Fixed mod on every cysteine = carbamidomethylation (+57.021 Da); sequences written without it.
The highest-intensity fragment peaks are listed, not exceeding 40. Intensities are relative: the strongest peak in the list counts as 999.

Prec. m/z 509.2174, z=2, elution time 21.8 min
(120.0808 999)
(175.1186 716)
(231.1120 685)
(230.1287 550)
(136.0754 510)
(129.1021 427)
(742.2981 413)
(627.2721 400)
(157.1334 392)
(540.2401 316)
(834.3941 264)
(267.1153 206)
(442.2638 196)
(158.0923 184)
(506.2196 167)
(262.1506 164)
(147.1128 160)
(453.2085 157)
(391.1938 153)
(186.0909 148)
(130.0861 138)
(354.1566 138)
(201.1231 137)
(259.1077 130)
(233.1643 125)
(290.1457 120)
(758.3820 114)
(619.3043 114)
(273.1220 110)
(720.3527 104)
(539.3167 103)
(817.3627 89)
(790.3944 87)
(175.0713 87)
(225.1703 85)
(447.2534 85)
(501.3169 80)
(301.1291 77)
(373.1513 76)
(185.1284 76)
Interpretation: QFDSSYDR
Certainty: 99%
Other candidates: nothing close
Mods: none | Monoisotopic mass: 1016.4199 Da | Mass error: +0.3 ppm | Share of listed intensity explained: 45% | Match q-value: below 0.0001 | Protein's organism: Proteus mirabilis
Labelled peaks: imm F = 120.0808; y1+ = 175.1186; imm Y = 136.0754; y6+ = 742.2981; y5+ = 627.2721; y4+ = 540.2401; y1-NH3+ = 158.0923; y3+ = 453.2085; b2-NH3+ = 259.1077; y2+ = 290.1457; y2-NH3+ = 273.1220; SS internal = 175.0713; b3-H2O+ = 373.1513
Probable co-eluting peptide: AINTIDESR [z=2] - b2+ = 185.1284; y2+ = 262.1506; y3+ = 391.1938; y4+ = 506.2196; y5+ = 619.3043; y6+ = 720.3527; y7+ = 834.3941

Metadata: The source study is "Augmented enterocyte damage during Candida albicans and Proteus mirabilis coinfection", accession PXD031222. The study's record names Candida albicans and Proteus mirabilis HI4320. The sample: strain: HI4320; medium: KBM cell culture medium; treatment: none (unconditioned medium); time: 5 h. Proteins were digested with trypsin. Tandem mass spectra were obtained on Q Exactive HF.